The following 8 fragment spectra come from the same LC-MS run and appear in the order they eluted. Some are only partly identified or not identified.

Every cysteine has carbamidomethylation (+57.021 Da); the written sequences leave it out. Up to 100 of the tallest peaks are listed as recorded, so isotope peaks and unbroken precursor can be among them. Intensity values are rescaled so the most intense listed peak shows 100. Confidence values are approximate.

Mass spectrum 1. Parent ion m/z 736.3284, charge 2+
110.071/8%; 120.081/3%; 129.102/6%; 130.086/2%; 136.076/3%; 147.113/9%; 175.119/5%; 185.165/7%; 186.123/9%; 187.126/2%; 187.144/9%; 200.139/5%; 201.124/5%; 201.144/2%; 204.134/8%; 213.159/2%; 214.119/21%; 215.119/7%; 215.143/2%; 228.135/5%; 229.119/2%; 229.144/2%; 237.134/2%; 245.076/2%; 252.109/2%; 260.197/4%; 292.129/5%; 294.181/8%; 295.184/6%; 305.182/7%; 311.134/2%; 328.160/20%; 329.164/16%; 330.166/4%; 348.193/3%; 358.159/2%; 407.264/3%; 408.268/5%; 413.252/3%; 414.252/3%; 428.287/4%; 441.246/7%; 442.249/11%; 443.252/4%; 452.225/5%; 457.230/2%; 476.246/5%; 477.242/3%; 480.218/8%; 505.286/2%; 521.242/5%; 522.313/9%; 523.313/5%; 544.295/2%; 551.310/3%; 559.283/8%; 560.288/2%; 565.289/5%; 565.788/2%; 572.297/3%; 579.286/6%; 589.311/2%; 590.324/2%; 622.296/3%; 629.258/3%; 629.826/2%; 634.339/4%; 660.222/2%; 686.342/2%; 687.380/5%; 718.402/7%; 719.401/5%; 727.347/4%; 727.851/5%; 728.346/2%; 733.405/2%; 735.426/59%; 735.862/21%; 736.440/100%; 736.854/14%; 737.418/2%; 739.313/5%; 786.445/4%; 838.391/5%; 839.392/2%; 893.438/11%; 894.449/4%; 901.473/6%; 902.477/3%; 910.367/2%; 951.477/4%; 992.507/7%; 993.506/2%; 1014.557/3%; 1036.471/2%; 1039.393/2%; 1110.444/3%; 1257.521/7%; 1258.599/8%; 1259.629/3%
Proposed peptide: TIFAEHISDECK + a sodium ion in place of a proton (+21.982 Da) (site open) 40%
Neutral mass: 1470.642 Da
Labelled peaks:
- H immonium, 110.071
- F immonium, 120.081
- y1-H2O, 129.102
- y1-NH3, 130.086
- y1, 147.113
- a2, 187.144
- b2, 215.143
- y10^2, 629.258
- y5, 660.222
- y7, 910.367
- b9, 1036.471
- y8, 1039.393
- y9, 1110.444
- y10, 1257.521

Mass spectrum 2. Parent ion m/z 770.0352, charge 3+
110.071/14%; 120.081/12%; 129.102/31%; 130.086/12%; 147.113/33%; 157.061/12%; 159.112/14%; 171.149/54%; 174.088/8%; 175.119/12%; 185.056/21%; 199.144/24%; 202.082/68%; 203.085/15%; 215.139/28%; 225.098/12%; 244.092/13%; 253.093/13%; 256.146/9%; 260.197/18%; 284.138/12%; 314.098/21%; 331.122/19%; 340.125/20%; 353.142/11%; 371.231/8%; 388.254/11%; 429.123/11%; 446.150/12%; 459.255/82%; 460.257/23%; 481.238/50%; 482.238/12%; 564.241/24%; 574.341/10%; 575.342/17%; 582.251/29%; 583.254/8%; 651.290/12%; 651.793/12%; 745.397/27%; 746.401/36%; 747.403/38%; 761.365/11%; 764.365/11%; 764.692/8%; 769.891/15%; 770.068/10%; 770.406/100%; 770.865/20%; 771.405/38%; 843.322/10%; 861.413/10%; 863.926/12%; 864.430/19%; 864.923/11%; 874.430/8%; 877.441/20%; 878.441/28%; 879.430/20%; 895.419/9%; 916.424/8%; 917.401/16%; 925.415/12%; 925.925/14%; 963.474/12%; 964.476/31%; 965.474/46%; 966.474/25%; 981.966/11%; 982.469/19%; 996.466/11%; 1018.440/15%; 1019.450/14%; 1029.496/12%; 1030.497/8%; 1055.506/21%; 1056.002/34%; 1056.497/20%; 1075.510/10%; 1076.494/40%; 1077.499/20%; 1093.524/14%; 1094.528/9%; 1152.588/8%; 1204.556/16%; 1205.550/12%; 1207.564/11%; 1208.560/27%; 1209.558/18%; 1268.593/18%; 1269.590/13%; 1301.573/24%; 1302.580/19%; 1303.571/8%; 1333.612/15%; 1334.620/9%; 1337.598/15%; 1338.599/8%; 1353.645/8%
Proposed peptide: EISHDPSLKPWTASYDPGSAK with a sodium ion in place of a proton (+21.982 Da) (unlocalised) 40%
Neutral mass: 2307.084 Da
Labelled peaks:
- H immonium, 110.071
- y1-H2O, 129.102
- y1-NH3, 130.086
- y1, 147.113
- a2, 215.139
- int. SHD, 340.125
- y5, 459.255
- y5 13C, 460.257
- b5-H2O, 564.241
- b5, 582.251
- b5 13C, 583.254
- y12^2, 651.290
- y12^2 13C, 651.793
- prec-NH3^3, 764.365
- b8-H2O, 861.413
- y16^2, 863.926
- y16^2 13C, 864.430
- b8, 879.430
- b16-H2O^2, 916.424
- y9, 917.401
- b16^2, 925.415
- y10, 1018.440
- y10 13C, 1019.450
- y12, 1301.573
- y12 13C, 1302.580

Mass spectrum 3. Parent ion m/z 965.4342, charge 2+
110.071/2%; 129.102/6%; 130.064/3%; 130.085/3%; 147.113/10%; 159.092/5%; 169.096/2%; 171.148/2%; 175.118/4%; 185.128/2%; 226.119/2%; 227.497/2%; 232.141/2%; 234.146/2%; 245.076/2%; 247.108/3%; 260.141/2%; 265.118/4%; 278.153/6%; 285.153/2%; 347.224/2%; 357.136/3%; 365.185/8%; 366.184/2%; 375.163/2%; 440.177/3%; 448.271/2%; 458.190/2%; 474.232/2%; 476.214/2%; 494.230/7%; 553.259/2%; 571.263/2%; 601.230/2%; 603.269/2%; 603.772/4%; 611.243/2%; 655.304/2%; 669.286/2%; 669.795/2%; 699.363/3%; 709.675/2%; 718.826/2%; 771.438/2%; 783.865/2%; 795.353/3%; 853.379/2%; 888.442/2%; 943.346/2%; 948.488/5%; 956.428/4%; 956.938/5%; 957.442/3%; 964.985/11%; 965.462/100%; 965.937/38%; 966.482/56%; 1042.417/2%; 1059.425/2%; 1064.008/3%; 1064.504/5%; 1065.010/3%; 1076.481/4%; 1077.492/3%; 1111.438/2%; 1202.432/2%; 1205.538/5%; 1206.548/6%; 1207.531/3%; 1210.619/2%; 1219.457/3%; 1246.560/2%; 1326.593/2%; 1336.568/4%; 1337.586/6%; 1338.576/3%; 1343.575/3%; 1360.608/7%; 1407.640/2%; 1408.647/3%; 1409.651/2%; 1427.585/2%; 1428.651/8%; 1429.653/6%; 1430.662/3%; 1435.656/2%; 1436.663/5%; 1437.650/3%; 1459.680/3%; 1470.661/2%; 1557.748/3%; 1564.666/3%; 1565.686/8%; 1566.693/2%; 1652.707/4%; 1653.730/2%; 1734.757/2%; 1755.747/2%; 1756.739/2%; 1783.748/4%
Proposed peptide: LAEQAERYDEMVESMK isolated at M+1 35% or LAEQ(deam)AERYDEMVESMK 20%
Neutral mass: 1928.854 Da (M+1 peak)
Labelled peaks (top candidate):
- y1-H2O, 129.102
- y1-NH3, 130.085
- y1, 147.113
- b2, 185.128
- y2-H2O, 260.141
- y2, 278.153
- y3, 365.185
- int. EQAE, 458.190
- y4-H2O, 476.214
- y4, 494.230
- b10^2, 603.269
- b10^2 13C, 603.772
- y7, 853.379
- prec-NH3^2, 956.428
- prec-NH3^2 13C, 956.938
- prec-NH3^2 13C2, 957.442
- b9, 1076.481
- b9 13C, 1077.492
- b10, 1205.538
- b10 13C, 1206.548
- b11, 1336.568
- b12, 1435.656
- b12 13C, 1436.663
- b13, 1564.666

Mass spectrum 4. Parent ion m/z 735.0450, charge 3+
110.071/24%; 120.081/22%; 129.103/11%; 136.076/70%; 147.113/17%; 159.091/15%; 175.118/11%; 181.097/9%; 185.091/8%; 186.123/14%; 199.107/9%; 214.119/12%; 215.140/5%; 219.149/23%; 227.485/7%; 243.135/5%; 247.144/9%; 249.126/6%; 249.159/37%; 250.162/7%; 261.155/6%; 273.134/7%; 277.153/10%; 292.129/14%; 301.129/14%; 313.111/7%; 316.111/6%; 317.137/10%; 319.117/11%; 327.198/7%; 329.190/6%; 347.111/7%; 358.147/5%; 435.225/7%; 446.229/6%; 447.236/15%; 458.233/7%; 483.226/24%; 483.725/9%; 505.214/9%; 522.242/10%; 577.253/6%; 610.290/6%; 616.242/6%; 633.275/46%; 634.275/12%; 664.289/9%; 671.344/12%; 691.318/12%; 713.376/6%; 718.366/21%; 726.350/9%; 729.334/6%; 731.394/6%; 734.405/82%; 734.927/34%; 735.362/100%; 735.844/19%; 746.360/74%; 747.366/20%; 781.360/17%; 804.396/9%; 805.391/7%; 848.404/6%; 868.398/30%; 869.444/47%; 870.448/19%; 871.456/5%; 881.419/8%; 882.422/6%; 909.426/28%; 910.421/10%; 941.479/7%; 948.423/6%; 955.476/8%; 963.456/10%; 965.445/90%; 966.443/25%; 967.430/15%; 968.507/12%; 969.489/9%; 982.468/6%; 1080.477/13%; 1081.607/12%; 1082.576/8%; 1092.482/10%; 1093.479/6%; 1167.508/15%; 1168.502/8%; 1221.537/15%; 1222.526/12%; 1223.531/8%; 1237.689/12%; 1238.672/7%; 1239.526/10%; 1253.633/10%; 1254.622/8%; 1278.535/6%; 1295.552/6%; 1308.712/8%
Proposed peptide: YLEGTGCIAGVLVPAKDEPGR isolated at M+1 99%
Bonds covered: 9 of 20
Neutral mass: 2202.113 Da (M+1 peak)
Stretches of unproven order: Y1-L2, E3-I8, G10-V11, P14-D17, P19-G20
Labelled peaks:
- Y immonium, 136.076
- y1, 175.118
- a2, 249.159
- a2 13C, 250.162
- b2, 277.153
- y3, 329.190
- y8^2, 435.225
- y4, 458.233
- y8, 869.444
- y8 13C, 870.448
- y8 13C2, 871.456
- b9, 965.445
- b9 13C, 966.443
- y9, 968.507
- y10, 1081.607
- y12, 1237.689
- y13, 1308.712

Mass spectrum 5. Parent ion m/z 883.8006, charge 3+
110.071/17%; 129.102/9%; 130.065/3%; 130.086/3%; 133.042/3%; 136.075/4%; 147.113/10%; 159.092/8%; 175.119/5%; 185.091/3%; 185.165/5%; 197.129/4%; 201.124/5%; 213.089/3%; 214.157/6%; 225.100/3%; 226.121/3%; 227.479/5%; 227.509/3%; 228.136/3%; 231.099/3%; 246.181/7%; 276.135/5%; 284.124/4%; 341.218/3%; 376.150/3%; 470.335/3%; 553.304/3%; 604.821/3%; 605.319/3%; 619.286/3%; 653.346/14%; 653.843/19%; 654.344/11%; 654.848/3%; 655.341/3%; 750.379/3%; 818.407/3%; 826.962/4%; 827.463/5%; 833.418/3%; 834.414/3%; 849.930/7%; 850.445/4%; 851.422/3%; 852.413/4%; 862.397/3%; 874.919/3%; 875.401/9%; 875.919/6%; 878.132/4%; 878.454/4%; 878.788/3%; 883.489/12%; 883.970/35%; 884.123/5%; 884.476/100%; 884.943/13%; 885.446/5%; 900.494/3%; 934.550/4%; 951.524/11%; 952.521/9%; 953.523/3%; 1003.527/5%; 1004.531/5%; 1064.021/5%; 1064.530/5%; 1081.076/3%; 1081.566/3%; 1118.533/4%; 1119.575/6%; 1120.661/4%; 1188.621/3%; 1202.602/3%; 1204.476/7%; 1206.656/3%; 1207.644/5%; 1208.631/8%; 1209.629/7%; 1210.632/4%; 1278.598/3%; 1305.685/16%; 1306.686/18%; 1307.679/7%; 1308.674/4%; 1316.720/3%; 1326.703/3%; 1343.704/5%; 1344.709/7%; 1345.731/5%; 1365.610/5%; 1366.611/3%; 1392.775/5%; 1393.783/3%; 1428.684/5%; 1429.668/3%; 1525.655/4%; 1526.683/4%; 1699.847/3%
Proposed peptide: unknown
Neutral mass: 2648.380 Da

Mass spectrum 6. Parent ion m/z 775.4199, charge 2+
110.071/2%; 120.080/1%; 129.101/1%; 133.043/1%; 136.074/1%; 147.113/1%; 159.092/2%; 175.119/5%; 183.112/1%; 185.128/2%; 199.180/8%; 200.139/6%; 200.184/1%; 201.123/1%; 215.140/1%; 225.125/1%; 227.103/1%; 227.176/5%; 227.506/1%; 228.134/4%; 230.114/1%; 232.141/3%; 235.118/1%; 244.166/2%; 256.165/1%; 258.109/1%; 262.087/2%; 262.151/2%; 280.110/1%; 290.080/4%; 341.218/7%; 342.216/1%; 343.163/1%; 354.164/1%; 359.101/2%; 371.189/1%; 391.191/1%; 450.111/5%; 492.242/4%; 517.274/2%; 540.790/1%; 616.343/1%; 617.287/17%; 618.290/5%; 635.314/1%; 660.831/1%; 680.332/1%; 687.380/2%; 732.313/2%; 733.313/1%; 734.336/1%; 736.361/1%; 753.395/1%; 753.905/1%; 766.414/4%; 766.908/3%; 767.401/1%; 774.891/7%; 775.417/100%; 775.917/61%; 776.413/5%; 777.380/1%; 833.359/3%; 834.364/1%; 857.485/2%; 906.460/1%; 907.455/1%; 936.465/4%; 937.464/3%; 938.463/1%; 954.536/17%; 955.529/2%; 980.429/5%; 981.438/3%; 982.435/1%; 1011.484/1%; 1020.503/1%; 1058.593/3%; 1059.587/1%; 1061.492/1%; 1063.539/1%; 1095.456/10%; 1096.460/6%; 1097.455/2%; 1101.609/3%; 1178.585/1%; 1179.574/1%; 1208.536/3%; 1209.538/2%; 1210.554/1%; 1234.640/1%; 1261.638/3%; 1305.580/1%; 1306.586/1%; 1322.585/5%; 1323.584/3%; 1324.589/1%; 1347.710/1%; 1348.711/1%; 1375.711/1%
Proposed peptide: no peptide assigned
Neutral mass: 1548.825 Da

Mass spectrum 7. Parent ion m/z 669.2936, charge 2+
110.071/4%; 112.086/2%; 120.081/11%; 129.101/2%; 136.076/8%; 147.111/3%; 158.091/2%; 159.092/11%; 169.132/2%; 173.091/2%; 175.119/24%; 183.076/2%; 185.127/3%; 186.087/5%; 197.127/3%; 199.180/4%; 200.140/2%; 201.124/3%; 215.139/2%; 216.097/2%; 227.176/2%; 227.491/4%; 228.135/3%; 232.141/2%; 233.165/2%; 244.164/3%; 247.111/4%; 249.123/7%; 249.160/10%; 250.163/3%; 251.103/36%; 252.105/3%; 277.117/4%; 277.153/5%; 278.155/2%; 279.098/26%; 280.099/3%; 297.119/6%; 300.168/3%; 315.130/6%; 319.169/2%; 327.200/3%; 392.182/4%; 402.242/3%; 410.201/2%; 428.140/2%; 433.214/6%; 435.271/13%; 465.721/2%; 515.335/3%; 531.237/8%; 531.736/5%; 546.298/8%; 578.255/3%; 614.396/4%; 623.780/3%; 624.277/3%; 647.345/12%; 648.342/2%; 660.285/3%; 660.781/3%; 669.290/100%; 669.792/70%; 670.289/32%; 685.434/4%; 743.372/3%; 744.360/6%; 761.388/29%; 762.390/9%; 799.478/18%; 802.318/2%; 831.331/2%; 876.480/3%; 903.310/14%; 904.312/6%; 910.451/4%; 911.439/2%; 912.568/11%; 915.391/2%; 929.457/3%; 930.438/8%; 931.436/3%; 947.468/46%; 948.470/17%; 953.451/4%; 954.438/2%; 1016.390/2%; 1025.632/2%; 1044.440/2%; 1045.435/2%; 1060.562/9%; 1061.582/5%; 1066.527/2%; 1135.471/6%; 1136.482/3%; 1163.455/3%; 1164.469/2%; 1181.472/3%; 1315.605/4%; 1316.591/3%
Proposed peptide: FEELCSDLFR and a sodium ion in place of a proton (+21.982 Da), position not fixed by the fragments 90%
Neutral mass: 1336.573 Da
Labelled peaks:
- R-NH3 immonium, 112.086
- F immonium, 120.081
- y1-NH3, 158.091
- y1, 175.119
- y5^2, 319.169
- b3, 428.140
- y3, 435.271
- prec-H2O^2, 660.285
- prec-NH3^2, 660.781
- prec^2, 669.290
- prec^2 13C, 669.792
- prec^2 13C2, 670.289
- b7, 903.310
- b7 13C, 904.312
- y7, 910.451
- b8, 1016.390
- a9, 1135.471
- a9 13C, 1136.482
- b9, 1163.455
- b9 13C, 1164.469

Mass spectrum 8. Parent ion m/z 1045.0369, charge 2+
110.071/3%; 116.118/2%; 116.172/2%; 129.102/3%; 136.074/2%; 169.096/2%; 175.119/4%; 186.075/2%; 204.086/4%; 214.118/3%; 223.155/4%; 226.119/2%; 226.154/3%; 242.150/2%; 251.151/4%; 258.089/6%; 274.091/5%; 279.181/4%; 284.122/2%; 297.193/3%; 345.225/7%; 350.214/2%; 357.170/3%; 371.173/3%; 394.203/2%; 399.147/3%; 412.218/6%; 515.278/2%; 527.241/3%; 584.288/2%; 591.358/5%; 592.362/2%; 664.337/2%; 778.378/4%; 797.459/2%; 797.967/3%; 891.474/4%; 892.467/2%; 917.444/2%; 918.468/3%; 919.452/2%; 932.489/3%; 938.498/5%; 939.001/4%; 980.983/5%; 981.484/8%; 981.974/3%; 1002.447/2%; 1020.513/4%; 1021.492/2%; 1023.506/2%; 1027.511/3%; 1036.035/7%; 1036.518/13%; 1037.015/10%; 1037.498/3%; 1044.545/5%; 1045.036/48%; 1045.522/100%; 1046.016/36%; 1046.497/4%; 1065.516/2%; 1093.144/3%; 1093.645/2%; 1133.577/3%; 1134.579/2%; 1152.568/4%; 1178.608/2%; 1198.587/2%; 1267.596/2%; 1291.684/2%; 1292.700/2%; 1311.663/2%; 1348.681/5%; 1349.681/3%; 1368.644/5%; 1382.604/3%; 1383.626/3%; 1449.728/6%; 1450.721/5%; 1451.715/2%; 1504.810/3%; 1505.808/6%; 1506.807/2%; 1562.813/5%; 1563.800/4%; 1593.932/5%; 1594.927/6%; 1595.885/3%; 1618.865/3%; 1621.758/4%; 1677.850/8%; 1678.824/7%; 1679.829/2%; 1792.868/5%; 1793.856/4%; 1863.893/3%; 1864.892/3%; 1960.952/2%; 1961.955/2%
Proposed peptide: KPANDITSQLEINFGDLGR isolated at M+1 90%
Bonds covered: 13 of 18
Neutral mass: 2088.059 Da (M+1 peak)
Stretches of unproven order: K1-P2, S8-Q9, F14-D16, L17-G18
Labelled peaks:
- y1, 175.119
- b2, 226.154
- b3-H2O, 279.181
- b3, 297.193
- y3, 345.225
- b4-NH3, 394.203
- y6, 664.337
- y7, 778.378
- y8, 891.474
- y9, 1020.513
- prec-NH3^2, 1036.035
- y10, 1133.577
- y10 13C, 1134.579
- y12, 1348.681
- y12 13C, 1349.681
- y13, 1449.728
- y13 13C, 1450.721
- y13 13C2, 1451.715
- y14, 1562.813
- y15, 1677.850

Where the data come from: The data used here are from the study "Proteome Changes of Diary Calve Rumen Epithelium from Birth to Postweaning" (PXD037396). Species of origin: Bos taurus. The study follows how the rumen epithelium of dairy calves changes in protein make-up from birth to after weaning. Male Holstein calves were sampled at day 0, 30, 60 and 90 of age, five per age. Their rumen epithelium was profiled by label-free shotgun proteomics. Protease for the digest: trypsin. Acquired on Q Exactive HF with HCD.